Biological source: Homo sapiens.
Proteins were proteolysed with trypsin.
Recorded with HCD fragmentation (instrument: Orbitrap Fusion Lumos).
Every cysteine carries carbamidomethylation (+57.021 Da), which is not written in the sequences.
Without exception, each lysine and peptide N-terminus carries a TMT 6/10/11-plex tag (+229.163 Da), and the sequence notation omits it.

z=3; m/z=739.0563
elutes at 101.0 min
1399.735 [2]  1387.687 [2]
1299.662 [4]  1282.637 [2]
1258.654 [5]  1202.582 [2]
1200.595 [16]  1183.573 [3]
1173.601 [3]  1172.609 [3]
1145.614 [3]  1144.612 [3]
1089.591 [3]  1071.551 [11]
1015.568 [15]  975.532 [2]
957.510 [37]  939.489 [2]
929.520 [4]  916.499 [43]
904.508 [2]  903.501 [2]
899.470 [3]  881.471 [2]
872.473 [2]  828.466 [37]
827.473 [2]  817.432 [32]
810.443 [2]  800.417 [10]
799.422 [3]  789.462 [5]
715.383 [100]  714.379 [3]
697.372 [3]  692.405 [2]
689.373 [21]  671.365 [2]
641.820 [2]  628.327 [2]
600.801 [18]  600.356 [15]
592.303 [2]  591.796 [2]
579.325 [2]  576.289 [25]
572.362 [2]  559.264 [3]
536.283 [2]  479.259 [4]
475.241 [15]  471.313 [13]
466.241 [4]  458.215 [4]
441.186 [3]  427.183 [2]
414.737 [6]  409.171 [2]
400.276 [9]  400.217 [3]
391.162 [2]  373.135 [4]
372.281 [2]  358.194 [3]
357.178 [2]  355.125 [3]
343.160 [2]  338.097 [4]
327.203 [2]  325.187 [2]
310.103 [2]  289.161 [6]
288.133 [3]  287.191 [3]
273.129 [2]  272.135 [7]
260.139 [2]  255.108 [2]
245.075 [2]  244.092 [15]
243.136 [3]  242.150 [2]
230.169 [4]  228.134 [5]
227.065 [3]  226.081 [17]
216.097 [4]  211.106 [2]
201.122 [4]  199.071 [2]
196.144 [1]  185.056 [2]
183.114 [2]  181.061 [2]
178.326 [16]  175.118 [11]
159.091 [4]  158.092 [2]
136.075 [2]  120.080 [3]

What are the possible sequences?
GLAEDIENEVVQITWNR (prob. 0.99)

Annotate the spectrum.
158.092 y1-17; 159.091 Imm-W; 175.118 y1; 216.097 internal-EN-28; 226.081 internal-EN-18; 227.065 internal-ED-18; 228.134 internal-VQ; 230.169 intact tag; 242.150 internal-QI; 243.136 internal-IE; 244.092 internal-EN; 245.075 internal-ED; 260.139 internal-TW-28; 272.135 y2-17; 287.191 b1; 288.133 internal-TW; 289.161 y2; 327.203 internal-VVQ; 343.160 internal-NEV; 355.125 internal-ENE-18; 357.178 internal-IEN; 372.281 a2; 373.135 internal-ENE; 400.217 y6-18^2+; 400.276 b2; 458.215 y3-17; 471.313 b3; 475.241 y3; 559.264 y4-17; 572.362 a4; 576.289 y4; 600.356 b4; 671.365 y5-18; 689.373 y5; 697.372 b5-18; 715.383 b5; 799.422 y6-18; 817.432 y6; 828.466 b6; 899.470 y7-17; 916.499 y7; 929.520 a7; 957.510 b7; 1015.568 y8; 1071.551 b8; 1144.612 y9; 1145.614 y9 isotope; 1183.573 b9-17; 1200.595 b9; 1258.654 y10; 1282.637 b10-17; 1299.662 b10; 1387.687 y11

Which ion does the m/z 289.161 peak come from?
m/z 289.161, ion y2, the last 2 residues (NR), charge 1+.